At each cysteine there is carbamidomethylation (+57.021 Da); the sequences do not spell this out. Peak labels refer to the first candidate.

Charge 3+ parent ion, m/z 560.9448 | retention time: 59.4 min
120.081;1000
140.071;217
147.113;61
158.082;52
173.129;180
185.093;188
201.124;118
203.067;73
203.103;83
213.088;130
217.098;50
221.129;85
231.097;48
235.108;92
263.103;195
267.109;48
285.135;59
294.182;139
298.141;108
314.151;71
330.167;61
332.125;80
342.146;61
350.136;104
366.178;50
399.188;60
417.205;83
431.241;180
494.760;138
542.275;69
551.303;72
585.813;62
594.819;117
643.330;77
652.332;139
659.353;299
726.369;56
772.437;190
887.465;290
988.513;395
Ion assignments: y1 +K at 147.113 | y2 +F at 294.182 | y3 +H at 431.241 | y5 +VE at 659.353 | y6 +L at 772.437 | y7 +D at 887.465 | y8 +T at 988.513 | y8²⁺ at 494.760 | y9²⁺ +L at 551.303 | y10²⁺ +S at 594.819 | y11²⁺ +D at 652.332 | b2 +ET at 231.097 | y4-H2O at 542.275 | y10-H2O²⁺ at 585.813 | y11-H2O²⁺ at 643.330 | b2-H2O at 213.088 | a2 at 203.103 | internal-SL-CO at 173.129 | internal-SL at 201.124 | internal-DS at 203.067 | internal-FD-CO at 235.108 | internal-FD at 263.103 | internal-EH at 267.109 | internal-HF at 285.135 | internal-LTD at 330.167 | internal-FDS-H2O at 332.125 | internal-FDS at 350.136 | internal-VEH at 366.178 | F immonium at 120.081
Interpretation: ETFDSLTDLVEHFK, 0.99
Mass error: +4.9 ppm
Intensity explained: 82%
Backbone bonds with an ion: 11 of 13
From protein: Tyrosine-protein phosphatase non-receptor type 6 (PTPN6, P29350)
Location: 182-195
Taxon: Homo sapiens
Precursor neutral mass: 1679.813 Da
Order taken from the database: E1-T2, V10-E11

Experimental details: The analysed material came from Homo sapiens. The experiment used HCD for fragmentation.